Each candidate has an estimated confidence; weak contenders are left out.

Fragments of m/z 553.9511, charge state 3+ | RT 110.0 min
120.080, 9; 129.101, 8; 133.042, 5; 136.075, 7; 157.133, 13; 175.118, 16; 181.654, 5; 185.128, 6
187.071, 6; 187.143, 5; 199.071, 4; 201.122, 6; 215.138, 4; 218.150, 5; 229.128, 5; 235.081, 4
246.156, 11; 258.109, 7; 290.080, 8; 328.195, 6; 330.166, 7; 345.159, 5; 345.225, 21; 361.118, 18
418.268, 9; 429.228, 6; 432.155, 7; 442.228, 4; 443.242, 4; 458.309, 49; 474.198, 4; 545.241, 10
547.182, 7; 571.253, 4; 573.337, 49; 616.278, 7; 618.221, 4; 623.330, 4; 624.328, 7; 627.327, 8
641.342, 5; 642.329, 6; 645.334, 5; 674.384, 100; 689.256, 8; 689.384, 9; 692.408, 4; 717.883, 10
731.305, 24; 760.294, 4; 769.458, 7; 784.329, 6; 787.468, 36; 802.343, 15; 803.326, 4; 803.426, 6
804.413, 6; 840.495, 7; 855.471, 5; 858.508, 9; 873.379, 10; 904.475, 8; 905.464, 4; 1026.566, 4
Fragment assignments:
133.04  Imm-C(cam)
157.13  a2
175.12  y1
185.13  b2
187.07  AD internal
187.14  LT-CO internal
215.14  LT internal
229.13  y2-NH3
246.16  y2
258.11  AAD internal
290.08  C[Carbamidomethyl]E internal
328.20  y3-NH3
330.17  LTD internal
345.16  b3
345.23  y3
361.12  AC[Carbamidomethyl]E internal
432.16  AC[Carbamidomethyl]EA internal
458.31  y4
474.20  b4
545.24  b5
573.34  y5
616.28  b6
674.38  y6
731.31  b7
769.46  y7-H2O
784.33  b8-H2O
787.47  y7
802.34  b8
840.50  y8-H2O
858.51  y8
873.38  b9
1026.57  y10-H2O
Rank 1: LAC[Carbamidomethyl]EAADAALTDLVAR, secure, 99%
Modifications: carbamidomethylation on C3 | Precursor mass error: +1.0 ppm | Matched intensity: 72% | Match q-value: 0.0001 | Source protein: Probable cytoplasmic peptidase PepQ (pepQ, I6YDN6) | Location: 145-160 | Species: Mycobacterium tuberculosis | Measured neutral mass: 1658.831 Da | Order not fixed by the main ion series: L1-A2
Likely interfering peptide: KWGAPTITNDGVSIAK/3 at m/z 553.30, with y2 218.15, y4 418.27, b4 443.24, b6 641.34, y7 689.38, y8 803.43, b8 855.47, y9 904.48

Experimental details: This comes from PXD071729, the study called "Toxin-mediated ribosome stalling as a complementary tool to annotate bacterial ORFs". The sample is from Mycobacterium tuberculosis H37Rv. The digestion used trypsin. MS/MS acquired on Orbitrap Eclipse.